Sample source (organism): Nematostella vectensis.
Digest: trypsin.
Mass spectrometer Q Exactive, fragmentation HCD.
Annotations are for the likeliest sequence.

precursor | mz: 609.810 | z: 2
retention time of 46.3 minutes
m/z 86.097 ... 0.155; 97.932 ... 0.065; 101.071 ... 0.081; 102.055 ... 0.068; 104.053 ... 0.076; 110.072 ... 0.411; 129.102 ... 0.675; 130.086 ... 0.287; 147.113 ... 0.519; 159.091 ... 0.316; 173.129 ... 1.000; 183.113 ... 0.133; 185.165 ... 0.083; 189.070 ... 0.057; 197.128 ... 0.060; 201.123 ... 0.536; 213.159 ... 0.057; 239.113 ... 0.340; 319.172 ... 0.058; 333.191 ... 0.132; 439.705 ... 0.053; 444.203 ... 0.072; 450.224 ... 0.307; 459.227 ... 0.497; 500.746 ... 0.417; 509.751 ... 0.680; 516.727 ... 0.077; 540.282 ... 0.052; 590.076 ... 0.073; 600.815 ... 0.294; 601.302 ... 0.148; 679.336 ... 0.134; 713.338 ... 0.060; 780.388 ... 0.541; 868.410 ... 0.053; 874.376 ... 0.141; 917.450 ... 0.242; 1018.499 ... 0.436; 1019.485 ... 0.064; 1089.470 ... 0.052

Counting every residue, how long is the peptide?
Its length is 11 residues.

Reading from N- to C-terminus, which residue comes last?
Lysine [K].

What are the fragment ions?
110.072 [imm(H)], 129.102 [y1-H2O], 130.086 [y1-NH3], 147.113 [y1], 159.091 [imm(W)], 173.129 [a2], 183.113 [b2-H2O], 201.123 [b2], 239.113 [internal-TH], 333.191 [y2], 450.224 [y8-H2O^2], 459.227 [y8^2], 500.746 [y9-H2O^2], 509.751 [y9^2], 540.282 [b5], 601.302 [precursor-NH3^2], 679.336 [y6], 780.388 [y7], 868.410 [b9-H2O], 917.450 [y8], 1018.499 [y9]

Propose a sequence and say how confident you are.
TVTHTATSSWK
Match confidence: 99%

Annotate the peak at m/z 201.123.
For m/z 201.123, the assignment is b2: the first 2 residues (TV), charge 1+.

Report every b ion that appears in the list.
b2 and b5.